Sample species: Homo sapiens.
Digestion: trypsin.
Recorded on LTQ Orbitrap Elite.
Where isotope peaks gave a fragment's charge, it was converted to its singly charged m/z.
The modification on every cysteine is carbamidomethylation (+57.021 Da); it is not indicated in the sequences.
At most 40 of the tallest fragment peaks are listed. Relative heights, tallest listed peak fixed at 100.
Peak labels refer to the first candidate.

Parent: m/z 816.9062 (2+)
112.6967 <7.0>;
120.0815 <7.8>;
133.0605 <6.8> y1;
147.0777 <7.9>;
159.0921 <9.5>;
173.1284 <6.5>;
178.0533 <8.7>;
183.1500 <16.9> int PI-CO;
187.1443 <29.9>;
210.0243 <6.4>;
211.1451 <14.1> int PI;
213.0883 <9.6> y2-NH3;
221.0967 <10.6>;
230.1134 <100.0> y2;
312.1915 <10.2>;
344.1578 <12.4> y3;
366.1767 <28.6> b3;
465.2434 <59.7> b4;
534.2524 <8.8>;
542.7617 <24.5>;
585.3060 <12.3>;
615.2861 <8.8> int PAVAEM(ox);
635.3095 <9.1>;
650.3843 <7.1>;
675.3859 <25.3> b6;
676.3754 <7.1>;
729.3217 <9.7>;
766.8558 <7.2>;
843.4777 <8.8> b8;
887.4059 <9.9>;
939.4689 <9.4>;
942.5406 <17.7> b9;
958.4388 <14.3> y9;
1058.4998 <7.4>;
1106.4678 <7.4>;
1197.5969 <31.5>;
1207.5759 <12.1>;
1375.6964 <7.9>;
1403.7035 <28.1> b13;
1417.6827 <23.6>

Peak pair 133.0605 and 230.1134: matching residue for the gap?
The two peaks differ by 97.0529; this matches proline (P), residue mass 97.0528.

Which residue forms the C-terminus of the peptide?
Asparagine, written N.

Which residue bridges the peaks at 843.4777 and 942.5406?
Here the gap is 99.0629, a match for valine (V) with its residue mass of 99.0684.

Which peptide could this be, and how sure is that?
1. DLHVPIPAVAEM(ox)NPN (prob. 99%)